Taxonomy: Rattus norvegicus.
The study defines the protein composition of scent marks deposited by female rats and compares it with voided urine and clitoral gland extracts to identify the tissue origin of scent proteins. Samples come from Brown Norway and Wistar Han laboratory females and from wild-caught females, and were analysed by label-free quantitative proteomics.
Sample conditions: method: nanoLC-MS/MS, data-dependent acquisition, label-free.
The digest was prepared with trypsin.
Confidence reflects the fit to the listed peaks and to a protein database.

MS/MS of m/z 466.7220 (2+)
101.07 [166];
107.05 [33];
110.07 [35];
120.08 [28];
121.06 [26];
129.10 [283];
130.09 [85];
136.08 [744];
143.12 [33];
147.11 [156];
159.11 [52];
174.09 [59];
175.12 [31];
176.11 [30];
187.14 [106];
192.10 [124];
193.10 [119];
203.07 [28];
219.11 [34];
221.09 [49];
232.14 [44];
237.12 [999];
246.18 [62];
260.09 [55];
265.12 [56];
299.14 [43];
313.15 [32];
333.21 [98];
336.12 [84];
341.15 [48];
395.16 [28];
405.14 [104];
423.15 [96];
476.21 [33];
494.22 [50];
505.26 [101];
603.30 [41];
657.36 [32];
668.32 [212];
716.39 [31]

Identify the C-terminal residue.
That is lysine (K).

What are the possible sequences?
TYYGDSVK
How sure: 99%

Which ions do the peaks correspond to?
y1+ (147.11) | y2+ (246.18) | y3+ (333.21) | y5+ (505.26) | y6+ (668.32) | b2+ (265.12) | y1-H2O+ (129.10) | y1-NH3+ (130.09) | a2+ (237.12) | int(YG-CO) (193.10) | int(DS) (203.07) | int(YG) (221.09) | int(GDS) (260.09) | int(YGD) (336.12) | int(YGDS) (423.15) | imm Y (136.08)

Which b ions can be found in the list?
b2.

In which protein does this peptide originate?
RCG21070 (rCG_21070, A6KDF8), residues 77 to 84 (other genes whose proteins hold it: 1).

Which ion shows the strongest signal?
m/z 237.12 is identified as a2+, representing the first 2 residues (TY), charge 1+, minus CO.